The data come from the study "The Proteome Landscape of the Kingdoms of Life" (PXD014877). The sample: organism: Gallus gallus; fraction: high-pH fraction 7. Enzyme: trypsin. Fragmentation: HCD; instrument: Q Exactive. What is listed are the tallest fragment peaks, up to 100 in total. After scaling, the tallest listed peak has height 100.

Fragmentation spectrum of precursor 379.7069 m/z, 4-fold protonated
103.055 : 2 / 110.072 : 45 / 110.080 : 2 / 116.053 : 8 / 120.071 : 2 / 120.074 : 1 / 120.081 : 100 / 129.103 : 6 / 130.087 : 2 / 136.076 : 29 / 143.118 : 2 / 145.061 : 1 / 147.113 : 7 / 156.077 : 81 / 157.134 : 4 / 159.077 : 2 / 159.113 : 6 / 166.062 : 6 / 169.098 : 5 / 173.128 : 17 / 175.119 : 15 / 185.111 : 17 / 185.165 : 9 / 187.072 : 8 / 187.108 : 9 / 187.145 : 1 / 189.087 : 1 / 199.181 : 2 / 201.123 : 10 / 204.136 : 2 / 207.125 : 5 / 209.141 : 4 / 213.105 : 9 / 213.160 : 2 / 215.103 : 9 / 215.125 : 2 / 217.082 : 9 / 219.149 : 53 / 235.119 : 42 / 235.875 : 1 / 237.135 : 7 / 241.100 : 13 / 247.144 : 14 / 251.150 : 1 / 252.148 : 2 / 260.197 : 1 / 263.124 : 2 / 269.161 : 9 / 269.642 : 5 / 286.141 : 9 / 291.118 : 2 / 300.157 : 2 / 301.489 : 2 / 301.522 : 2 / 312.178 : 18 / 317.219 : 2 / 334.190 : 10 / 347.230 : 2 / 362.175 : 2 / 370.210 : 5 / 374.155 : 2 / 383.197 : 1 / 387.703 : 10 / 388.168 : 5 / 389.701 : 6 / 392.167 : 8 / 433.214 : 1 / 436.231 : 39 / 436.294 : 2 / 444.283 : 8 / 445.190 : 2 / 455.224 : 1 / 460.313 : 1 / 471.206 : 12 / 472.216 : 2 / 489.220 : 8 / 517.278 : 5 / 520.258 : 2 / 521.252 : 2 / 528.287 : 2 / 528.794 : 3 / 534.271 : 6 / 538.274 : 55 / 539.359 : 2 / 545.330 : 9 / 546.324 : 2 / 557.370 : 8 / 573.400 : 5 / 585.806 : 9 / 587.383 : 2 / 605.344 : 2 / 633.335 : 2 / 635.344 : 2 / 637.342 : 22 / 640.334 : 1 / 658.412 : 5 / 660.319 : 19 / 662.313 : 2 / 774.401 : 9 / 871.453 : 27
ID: VFVDALPHVPEHR
Confidence in the match: 0.99
PTMs: none
Molecular formula: C70H106N20O18
Calculated monoisotopic mass: 1514.7994 Da
Cleavages seen: 9 of 12
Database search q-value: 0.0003
Residues whose order the peaks leave open: V1-F2, A5-L6, P10-E11
Assignments: y(1) at 175.119, y(2) at 312.178, y(4) at 538.274, y(4)(2+) at 269.642, y(5) at 637.342, y(6) at 774.401, y(6)(2+) at 387.703, y(7) at 871.453, y(7)(2+) at 436.231, y(9)(2+) at 528.287, y(10)(2+) at 585.806, y(11)(2+) at 635.344, b(2) at 247.144, y(4)-17 at 521.252, a(2) at 219.149, internal-DA-28 at 159.077, internal-DA at 187.072, internal-VD-28 at 187.108, internal-PH-28 at 207.125, internal-HV-28 at 209.141, internal-VD at 215.103, internal-PH at 235.119, internal-HV at 237.135, internal-VDA at 286.141, internal-DAL at 300.157, internal-PHV at 334.190, internal-FVD at 362.175, imm. H at 110.072, imm. F at 120.081